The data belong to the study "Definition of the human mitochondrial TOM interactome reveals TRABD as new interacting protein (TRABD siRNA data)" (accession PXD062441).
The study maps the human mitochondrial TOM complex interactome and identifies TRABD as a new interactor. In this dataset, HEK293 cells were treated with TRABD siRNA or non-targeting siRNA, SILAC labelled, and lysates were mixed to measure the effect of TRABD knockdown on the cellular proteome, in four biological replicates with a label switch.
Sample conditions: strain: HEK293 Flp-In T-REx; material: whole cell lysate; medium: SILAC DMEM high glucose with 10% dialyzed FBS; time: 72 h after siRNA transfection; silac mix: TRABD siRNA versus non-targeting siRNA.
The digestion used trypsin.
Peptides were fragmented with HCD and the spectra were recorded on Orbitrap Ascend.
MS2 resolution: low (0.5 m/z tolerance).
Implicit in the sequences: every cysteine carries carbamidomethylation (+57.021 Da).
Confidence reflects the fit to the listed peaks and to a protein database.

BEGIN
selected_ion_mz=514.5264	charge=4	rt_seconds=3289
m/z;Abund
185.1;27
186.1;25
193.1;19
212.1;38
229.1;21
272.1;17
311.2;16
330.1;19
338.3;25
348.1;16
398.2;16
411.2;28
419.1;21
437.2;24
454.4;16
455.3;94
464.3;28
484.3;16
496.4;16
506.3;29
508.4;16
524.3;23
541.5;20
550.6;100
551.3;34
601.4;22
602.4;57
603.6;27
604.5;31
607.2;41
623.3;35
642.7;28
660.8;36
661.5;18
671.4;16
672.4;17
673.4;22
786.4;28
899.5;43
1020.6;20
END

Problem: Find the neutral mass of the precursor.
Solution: Using (m/z − 1.00728) × 4, the mass is 2054.076 Da.

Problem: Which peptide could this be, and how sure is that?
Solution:
- GEHSIVYLK[Label:13C(6)15N(2)]PSYAFGSVGK[Label:13C(6)15N(2)] | 0.99

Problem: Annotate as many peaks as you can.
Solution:
212.1  y2
311.2  y3
398.2  y4
455.3  y5
602.4  y6
673.4  y7
1020.6  y10
411.2  b4
524.3  b5
623.3  b6
786.4  b7
899.5  b8
437.2  y5-H2O
506.3  b5-H2O
601.4  b11-H2O²⁺